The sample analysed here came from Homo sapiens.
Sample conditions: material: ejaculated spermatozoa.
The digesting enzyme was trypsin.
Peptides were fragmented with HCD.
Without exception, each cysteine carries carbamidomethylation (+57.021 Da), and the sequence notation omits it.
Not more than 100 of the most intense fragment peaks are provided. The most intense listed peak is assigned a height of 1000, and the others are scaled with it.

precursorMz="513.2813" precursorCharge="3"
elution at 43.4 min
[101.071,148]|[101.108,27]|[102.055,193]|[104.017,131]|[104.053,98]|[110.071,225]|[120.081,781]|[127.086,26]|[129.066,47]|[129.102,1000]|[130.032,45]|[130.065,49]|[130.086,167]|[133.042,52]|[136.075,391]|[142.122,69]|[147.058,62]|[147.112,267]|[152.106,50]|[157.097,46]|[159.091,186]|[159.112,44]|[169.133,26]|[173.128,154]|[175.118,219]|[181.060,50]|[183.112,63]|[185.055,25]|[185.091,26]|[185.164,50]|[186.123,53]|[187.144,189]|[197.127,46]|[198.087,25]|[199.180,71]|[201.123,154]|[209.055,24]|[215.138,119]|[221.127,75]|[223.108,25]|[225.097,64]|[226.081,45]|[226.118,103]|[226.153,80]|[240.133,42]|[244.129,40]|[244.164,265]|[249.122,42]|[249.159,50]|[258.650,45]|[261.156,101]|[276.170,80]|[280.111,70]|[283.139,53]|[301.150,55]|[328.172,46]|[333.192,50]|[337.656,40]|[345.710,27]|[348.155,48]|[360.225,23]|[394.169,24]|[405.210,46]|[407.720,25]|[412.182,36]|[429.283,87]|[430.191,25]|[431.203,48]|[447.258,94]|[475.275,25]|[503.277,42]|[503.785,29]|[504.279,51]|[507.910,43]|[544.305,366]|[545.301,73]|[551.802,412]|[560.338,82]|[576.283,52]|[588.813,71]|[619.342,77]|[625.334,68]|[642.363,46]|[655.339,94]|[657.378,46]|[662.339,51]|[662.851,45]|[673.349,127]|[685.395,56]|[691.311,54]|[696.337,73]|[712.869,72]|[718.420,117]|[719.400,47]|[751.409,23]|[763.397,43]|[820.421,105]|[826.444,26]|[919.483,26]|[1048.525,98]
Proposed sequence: LTFKEVFEN[Deamidated]GKPK
Conf.: firm
Chemical formula: C72H112N16O21; Error: +2.1 ppm; Share of listed intensity explained: 47%; Bonds covered: 11 of 12; Protein: Serine/threonine-protein phosphatase 2B catalytic subunit gamma isoform (PPP3CC, P48454); Neutral mass: 1536.822 Da
Peak annotations: 147.112: y1 | 244.164: y2 | 429.283: y4 | 544.305: y5 | 673.349: y6 | 820.421: y7 | 919.483: y8 | 1048.525: y9 | 588.813: y10^2+ | 662.339: y11^2+ | 712.869: y12^2+ | 215.138: b2 | 619.342: b5 | 718.420: b6 | 129.102: y1-H2O | 130.086: y1-NH3 | 226.153: y2-H2O | 655.339: y6-H2O | 328.172: y6-H2O^2+ | 197.127: b2-H2O | 187.144: a2 | 301.150: internal-N[Deamidated]GK | 405.210: internal-FKE | 430.191: internal-EN[Deamidated]GK | 504.279: internal-FKEV | 101.108: Imm-K | 102.055: Imm-E | 120.081: Imm-F